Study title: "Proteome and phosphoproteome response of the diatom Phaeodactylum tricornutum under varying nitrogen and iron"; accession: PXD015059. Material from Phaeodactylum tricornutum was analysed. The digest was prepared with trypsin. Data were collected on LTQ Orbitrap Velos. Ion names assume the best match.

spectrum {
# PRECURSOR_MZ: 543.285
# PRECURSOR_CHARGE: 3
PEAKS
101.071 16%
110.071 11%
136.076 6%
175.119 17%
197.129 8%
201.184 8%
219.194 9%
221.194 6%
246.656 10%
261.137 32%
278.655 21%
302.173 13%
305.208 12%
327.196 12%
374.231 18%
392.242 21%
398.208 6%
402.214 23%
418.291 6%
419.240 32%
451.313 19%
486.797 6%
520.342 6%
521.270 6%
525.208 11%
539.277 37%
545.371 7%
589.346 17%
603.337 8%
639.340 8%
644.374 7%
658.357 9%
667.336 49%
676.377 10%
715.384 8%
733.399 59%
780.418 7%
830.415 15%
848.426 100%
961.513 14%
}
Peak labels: 101.071 [Imm-Q] | 175.119 [y1] | 392.242 [b1] | 402.214 [y3-NH3] | 419.240 [y3] | 521.270 [b2-H2O] | 539.277 [b2] | 589.346 [y5] | 603.337 [b3-CH4SO] | 639.340 [a3] | 667.336 [b3] | 676.377 [y6] | 715.384 [y7-H2O] | 733.399 [y7] | 780.418 [b4] | 830.415 [y8-H2O] | 848.426 [y8] | 961.513 [y9]
Best hit: (itraq8)-SM(ox)QIDGSGLPFR
Chance of being right: 0.99
PTMs: an iTRAQ 8-plex tag on the N-terminus and oxidation on M2
Chemical formula: C63[13C]7H114N19[15N]O22S
Explained intensity: 65%
Bonds covered: 9 of 11
From protein: Serine aminopeptidase S33 domain-containing protein (PHATRDRAFT_43352, B7FRY8)
Residues: 244-255
Species: Phaeodactylum tricornutum
Measured neutral mass: 1626.833 Da